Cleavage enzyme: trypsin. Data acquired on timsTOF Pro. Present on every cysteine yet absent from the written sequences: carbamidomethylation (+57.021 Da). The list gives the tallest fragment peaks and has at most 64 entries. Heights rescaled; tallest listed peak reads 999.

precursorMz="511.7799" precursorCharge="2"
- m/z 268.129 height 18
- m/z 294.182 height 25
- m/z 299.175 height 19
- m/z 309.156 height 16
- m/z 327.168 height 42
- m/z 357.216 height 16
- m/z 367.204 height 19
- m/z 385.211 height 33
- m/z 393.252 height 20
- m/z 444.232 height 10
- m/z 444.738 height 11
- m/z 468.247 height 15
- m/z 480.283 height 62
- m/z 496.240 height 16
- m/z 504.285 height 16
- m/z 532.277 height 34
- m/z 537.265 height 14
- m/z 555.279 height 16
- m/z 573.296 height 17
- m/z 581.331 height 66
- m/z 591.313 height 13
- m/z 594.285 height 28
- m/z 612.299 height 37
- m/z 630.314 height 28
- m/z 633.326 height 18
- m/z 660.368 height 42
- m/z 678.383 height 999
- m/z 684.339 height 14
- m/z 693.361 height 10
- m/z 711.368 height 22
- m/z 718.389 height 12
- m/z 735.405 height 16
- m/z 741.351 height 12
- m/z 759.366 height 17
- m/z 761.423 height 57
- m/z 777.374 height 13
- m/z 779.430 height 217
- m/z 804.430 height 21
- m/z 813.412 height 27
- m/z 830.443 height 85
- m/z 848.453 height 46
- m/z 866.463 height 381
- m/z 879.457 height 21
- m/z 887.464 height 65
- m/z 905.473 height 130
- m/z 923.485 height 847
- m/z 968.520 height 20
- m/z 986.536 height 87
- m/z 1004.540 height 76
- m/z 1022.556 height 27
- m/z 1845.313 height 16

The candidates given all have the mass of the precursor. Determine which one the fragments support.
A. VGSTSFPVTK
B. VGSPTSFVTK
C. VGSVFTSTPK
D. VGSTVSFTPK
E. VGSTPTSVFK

Answer: E, VGSTPTSVFK.

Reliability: 99%
Annotated peaks:
m/z 678.383: y6
m/z 923.485: y9
m/z 866.463: y8
m/z 779.430: y7
m/z 905.473: y9-H2O
m/z 581.331: y5
m/z 480.283: y4
m/z 761.423: y7-H2O
m/z 848.453: y8-H2O
m/z 660.368: y6-H2O
m/z 327.168: b4-H2O
m/z 612.299: b7-H2O
m/z 532.277: int(PTSVF)
m/z 385.211: int(PTSV)
m/z 630.314: b7
m/z 1022.556: precursor
m/z 294.182: y2
m/z 711.368: b8-H2O
m/z 393.252: y3